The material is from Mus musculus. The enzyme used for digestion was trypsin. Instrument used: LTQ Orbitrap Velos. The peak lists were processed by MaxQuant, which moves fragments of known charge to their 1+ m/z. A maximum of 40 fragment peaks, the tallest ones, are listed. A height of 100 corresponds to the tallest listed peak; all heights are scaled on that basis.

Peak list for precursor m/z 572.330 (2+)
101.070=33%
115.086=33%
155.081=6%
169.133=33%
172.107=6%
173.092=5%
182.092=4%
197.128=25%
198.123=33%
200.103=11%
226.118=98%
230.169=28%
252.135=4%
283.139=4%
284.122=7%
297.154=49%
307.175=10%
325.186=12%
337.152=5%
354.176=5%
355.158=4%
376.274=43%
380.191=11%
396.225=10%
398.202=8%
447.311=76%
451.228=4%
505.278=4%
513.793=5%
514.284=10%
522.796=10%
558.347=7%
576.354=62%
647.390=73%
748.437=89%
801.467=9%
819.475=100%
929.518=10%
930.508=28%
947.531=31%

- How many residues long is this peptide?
  Residue count: 9.

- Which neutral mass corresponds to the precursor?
  First m/z − 1.00728, then × 2: 1142.645 Da.

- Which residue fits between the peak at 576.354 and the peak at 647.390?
  The spacing of 71.036 matches alanine (A), whose residue mass is 71.037.

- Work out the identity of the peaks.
  y1 +K(+229.16) 376.274, y2 +A 447.311, y3 +E 576.354, y4 +A 647.390, y5 +T 748.437, y6 +A 819.475, y7 +Q 947.531, y8^2 +P 522.796, b2 +VP 197.128, b3 +Q 325.186, b4 +A 396.225, y3-18 558.347, y6-18 801.467, y7-18 929.518, y7-17 930.508, y8-18^2 513.793, y8-17^2 514.284, b3-18 307.175, a2 169.133, int. AT-18 155.081, int. QA-28 172.107, int. AT 173.092, int. PQ-28 198.123, int. QA 200.103, int. PQ 226.118, int. PQA 297.154, int. PQAT 398.202, Imm-Q 101.070, whole tag 230.169

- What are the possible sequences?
  VPQATAEAK(+229.16) (99%)

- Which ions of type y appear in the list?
  y1, y2, y3, y4, y5, y6, y7 and y8.